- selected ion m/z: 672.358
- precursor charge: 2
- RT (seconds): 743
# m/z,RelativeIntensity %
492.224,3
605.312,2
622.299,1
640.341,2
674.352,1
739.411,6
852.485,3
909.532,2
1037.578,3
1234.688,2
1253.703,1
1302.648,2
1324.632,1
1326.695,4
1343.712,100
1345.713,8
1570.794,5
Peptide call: (cam)-RPSEIVIGQC(cam)K (prob. 20%) / RPSE(cam)IVIGQC(cam)K (prob. 10%) / none of these (prob. 70%)
Observed mass: 1342.701 Da
Ions assigned (best match):
492.224,y4
605.312,y5 +I
640.341,b5
739.411,b6 +V
852.485,b7 +I
1037.578,b9 +GQ
1343.712,prec

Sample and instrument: The sample originates from Homo sapiens. Digestion protease: trypsin. Instrument of acquisition: maXis.